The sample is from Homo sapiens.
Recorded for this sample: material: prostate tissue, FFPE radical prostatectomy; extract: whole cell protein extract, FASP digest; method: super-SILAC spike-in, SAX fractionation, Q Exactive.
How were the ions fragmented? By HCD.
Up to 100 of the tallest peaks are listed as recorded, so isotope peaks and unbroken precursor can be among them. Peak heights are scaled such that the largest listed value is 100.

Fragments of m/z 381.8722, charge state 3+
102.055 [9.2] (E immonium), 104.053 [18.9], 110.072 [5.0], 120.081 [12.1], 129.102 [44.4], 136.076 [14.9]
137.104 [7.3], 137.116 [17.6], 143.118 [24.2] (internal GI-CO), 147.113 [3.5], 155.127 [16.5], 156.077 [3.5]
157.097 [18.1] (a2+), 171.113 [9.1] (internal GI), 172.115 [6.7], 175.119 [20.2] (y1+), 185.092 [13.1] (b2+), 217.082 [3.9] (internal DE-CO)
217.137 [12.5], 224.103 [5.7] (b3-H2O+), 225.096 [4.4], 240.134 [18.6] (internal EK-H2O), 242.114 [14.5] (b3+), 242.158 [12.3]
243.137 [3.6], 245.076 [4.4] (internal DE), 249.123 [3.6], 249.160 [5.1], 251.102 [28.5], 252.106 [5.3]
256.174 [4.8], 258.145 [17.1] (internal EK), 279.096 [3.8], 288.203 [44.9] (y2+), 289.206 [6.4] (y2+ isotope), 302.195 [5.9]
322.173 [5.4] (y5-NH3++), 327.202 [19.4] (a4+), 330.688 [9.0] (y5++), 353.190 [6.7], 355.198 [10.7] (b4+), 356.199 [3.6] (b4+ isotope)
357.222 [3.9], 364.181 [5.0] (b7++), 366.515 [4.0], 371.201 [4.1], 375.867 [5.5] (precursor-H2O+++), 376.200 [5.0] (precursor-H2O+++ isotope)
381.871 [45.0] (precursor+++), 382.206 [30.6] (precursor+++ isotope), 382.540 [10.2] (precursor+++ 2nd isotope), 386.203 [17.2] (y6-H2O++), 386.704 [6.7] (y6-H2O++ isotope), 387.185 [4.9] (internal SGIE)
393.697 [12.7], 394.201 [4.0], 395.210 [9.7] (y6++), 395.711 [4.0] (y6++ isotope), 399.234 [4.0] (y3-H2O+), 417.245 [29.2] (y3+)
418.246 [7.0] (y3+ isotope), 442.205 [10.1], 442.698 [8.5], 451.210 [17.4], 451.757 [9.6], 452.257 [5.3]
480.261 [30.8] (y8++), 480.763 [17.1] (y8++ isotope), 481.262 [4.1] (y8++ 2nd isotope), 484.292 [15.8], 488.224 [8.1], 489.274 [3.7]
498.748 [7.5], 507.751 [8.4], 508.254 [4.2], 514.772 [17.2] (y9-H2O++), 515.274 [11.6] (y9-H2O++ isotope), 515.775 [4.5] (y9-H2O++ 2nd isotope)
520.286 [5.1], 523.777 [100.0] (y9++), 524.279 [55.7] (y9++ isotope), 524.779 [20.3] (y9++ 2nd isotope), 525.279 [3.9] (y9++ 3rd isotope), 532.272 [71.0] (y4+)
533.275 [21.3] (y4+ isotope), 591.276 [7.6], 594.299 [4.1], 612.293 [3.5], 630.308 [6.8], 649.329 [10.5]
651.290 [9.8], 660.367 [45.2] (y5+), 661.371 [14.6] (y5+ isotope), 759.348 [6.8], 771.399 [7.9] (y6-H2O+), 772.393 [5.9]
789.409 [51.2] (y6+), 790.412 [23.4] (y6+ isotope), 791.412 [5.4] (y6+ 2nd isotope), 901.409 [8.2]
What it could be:
1. PSGIEKDELR - secure
Formula: C48H82N14O18 | Precursor error: +1.4 ppm | Explained intensity: 68% | Bond coverage: 9 of 9 | Protein: Protein LRATD1 (LRATD1, Q96KN4) | Location: 21-30